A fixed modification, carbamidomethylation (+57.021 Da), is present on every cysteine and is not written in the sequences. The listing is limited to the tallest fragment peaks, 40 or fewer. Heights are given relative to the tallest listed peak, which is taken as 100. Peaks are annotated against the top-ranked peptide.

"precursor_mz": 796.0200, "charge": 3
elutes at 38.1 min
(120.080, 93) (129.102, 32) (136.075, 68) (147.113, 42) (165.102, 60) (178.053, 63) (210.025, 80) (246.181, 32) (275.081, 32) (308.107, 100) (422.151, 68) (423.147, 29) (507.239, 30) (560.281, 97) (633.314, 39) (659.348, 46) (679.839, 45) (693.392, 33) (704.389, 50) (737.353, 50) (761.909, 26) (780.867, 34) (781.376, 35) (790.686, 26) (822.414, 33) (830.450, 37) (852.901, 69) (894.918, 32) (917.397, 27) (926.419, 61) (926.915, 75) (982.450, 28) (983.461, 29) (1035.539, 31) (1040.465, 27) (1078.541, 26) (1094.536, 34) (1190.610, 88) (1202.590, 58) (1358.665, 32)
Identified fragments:
147.113: y1 +K
246.181: y2 +V
693.392: y6
830.450: y7 +H
1202.590: y10 +DQE
1358.665: y12 +GV
679.839: y12^2
737.353: y13^2 +N[+0.9840]
780.867: y14^2 +S
852.901: y16^2 +GS
926.419: y17^2 +M[+15.9949]
308.107: b2 +FC
422.151: b3 +N
129.102: y1-18
917.397: y17-18^2
275.081: int. CN
120.080: imm(F)
781.376: y14^2 iso1
926.915: y17^2 iso1
Candidate sequences:
#1 FCNIM[+15.9949]GSSN[+0.9840]GVDQEHFSNVVK (99%)
Formula: C100H152N28O36S2 | Theoretical neutral mass: 2385.0365 Da | Mass error: +0.7 ppm | Intensity explained: 50% | Protein: Tropomodulin-3 (TMOD3, Q9NYL9) | Residues: 149-169 | Protein's organism: Homo sapiens | Order not fixed by the main ion series: F1-C2, G6-S7, G10-V11, D12-E14, F16-V19

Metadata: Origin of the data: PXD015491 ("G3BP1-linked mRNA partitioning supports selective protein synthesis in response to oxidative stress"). Source organism: Homo sapiens. The proteins had been digested by trypsin. MS2 spectra: HCD, acquired on Orbitrap Fusion Lumos.